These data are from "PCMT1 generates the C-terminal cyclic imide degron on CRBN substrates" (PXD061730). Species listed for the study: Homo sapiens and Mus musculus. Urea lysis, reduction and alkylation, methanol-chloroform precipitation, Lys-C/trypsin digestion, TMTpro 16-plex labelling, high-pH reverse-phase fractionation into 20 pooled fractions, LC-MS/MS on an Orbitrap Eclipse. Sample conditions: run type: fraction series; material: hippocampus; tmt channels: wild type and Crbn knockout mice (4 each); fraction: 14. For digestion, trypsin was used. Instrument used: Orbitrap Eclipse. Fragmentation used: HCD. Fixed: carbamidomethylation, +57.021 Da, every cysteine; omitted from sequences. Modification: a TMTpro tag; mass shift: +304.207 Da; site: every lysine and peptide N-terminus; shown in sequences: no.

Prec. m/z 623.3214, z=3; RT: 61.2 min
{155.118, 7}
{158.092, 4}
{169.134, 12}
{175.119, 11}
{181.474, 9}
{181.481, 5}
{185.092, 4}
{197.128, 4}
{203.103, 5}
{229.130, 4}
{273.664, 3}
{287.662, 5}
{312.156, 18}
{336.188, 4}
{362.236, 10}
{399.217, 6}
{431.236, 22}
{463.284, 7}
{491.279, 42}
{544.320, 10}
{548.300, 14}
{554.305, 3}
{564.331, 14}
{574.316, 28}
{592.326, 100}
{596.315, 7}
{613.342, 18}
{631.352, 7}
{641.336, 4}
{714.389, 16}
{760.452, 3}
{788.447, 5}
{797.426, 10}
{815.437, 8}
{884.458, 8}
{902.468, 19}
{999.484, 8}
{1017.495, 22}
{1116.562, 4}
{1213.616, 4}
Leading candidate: GETPVNSTM[+15.9949]SIGQAR (high)
PTMs: oxidation on M9
Precursor error: -0.3 ppm
Explained intensity: 70%
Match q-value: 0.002
Measured neutral mass: 1866.942 Da
Order not fixed by the main ion series: P4-V5, N6-M9, G12-A14
What each peak is: b3+ (592.33) | b2+ (491.28) | b3-H2O+ (574.32) | y4+ (431.24) | y9-CH4SO+ (902.47) | y6-H2O+ (613.34) | y7-CH4SO+ (714.39) | a3+ (564.33) | int. PV-CO (169.13) | y1+ (175.12) | b1+ (362.24) | y5+ (544.32) | y8-CH4SO+ (815.44) | a2+ (463.28) | y6+ (631.35) | b5+ (788.45) | y1-NH3+ (158.09) | int. PV (197.13) | y2-NH3+ (229.13) | a5+ (760.45)